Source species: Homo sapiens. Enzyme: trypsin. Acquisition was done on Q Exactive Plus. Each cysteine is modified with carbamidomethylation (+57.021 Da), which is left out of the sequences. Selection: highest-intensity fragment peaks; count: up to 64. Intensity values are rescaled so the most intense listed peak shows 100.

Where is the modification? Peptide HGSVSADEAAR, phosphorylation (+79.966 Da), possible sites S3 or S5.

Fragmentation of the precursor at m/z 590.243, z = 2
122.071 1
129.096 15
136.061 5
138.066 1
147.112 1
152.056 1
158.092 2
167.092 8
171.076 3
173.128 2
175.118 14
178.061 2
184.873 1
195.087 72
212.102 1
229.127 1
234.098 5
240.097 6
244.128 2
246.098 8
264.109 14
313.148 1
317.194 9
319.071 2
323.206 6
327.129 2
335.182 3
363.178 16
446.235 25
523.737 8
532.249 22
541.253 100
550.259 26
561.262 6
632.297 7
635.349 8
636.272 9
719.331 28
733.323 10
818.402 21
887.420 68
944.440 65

Localization to S3 is in line with y7 at 719.331 and y8 at 818.402; localization to S5 is not. It sits on S3: HGS(+79.97)VSADEAAR.

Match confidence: very strong
What each peak is: y1-NH3 = 158.092, a2 = 167.092, y1 = 175.118, b2 = 195.087, y2-NH3 = 229.127, b3-H3PO4 = 264.109, y3 = 317.194, b4-H3PO4 = 363.178, y4 = 446.235, prec-H3PO4^2 = 541.253, y5 = 561.262, y6 = 632.297, b7-H3PO4 = 636.272, y7 = 719.331, y8 = 818.402, y9-H3PO4 = 887.420, y10-H3PO4 = 944.440